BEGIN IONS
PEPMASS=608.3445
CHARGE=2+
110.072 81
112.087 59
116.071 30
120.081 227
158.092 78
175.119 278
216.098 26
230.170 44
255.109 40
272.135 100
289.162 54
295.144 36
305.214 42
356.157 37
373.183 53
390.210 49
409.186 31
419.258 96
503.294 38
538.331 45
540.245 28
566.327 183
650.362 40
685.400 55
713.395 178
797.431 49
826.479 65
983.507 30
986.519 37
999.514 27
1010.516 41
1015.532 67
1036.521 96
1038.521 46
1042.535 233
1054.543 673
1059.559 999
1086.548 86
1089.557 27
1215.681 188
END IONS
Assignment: (tmtpro)-NFFLTNR
Confidence: almost certain, 99%
Other contenders: -
Modifications: a TMTpro tag on the N-terminus
Molecular formula: C50[13C]7H87N13[15N]2O14
Monoisotopic mass: 1214.6732 Da
Mass error: +1.0 ppm
Share of listed intensity explained: 41%
Taxon: Homo sapiens
Order taken from the database: none
Peak identities: 175.119: y1+, 120.081: imm F, 1215.681: precursor+, 566.327: b2+, 713.395: b3+, 272.135: y2-NH3+, 419.258: b1+, 158.092: y1-NH3+, 826.479: b4+, 112.087: imm R-NH3, 685.400: a3+, 289.162: y2+, 373.183: y3-NH3+, 390.210: y3+, 797.431: y6+, 538.331: a2+, 305.214: cleaved tag, 650.362: y5+, 503.294: y4+

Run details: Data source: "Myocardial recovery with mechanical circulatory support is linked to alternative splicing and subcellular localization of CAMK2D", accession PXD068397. Material from Homo sapiens was analysed. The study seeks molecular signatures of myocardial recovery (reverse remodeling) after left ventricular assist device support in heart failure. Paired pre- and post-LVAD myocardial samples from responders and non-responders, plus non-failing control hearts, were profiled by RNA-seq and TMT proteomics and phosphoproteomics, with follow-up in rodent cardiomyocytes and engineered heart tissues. Proteolysis was carried out with trypsin. For these measurements the instrument was Q Exactive HF-X. The software merged each recognised isotope cluster into one peak at charge 1.